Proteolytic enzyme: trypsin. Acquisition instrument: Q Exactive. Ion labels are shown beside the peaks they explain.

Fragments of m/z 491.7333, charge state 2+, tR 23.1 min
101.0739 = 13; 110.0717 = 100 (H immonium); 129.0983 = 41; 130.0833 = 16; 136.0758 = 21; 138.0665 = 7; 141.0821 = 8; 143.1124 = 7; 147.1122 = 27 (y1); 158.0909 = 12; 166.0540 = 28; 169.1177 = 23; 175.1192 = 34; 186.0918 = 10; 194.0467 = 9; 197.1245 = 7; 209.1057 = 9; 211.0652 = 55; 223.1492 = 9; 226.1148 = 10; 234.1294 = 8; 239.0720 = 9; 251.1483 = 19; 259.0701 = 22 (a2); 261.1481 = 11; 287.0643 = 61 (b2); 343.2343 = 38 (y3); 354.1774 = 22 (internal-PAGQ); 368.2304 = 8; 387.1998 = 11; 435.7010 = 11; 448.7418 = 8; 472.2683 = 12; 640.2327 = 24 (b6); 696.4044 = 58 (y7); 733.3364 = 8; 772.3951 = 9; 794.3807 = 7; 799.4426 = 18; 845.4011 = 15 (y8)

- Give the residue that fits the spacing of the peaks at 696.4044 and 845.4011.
  The gap equals 148.9967 and corresponds to cysteine (C) with methylthio (MMTS) blocking, which has a residue mass of 148.9969.

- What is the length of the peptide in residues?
  Number of residues: 9.

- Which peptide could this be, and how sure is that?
  1. HC[Methylthio]PAGQPVK	98%

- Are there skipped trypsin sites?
  None present.

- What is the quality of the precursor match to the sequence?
  The expected m/z is 491.7335, making the error -0.4 ppm.

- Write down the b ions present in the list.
  b2 and b6.